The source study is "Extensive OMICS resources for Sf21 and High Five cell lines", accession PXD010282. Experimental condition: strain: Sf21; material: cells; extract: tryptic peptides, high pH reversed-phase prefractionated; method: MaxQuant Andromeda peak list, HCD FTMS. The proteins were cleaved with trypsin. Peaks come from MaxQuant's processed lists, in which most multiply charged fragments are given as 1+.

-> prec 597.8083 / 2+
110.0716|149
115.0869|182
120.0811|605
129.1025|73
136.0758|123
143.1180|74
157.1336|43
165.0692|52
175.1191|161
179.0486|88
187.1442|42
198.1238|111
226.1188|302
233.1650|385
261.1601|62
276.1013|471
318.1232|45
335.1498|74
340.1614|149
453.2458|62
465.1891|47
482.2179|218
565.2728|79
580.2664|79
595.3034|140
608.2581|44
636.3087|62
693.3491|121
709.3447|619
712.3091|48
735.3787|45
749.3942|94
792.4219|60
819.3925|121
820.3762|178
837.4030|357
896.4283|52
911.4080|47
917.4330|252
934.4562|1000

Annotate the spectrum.
175.1191 [y1], 335.1498 [y2], 482.2179 [y3], 595.3034 [y4], 709.3447 [y5], 837.4030 [y6], 934.4562 [y7], 261.1601 [b2], 318.1232 [y2-NH3], 465.1891 [y3-NH3], 820.3762 [y6-NH3], 917.4330 [y7-NH3], 233.1650 [a2], 198.1238 [int(PQ-CO)], 226.1188 [int(PQ)], 340.1614 [int(PQN)], 453.2458 [int(PQNI)], 120.0811 [imm F]

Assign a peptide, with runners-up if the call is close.
LFPQNIFC[Carbamidomethyl]R
Probability: 99%

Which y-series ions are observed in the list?
y1, y2, y3, y4, y5, y6 and y7.

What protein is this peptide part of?
DNA primase (SFRICE_009514, A0A2H1W7Q5, Spodoptera frugiperda), residues 21 to 29 (not unique: other genes encoding it, 2).

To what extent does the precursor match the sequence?
From the calculated m/z, 597.8081, an error of +0.4 ppm follows.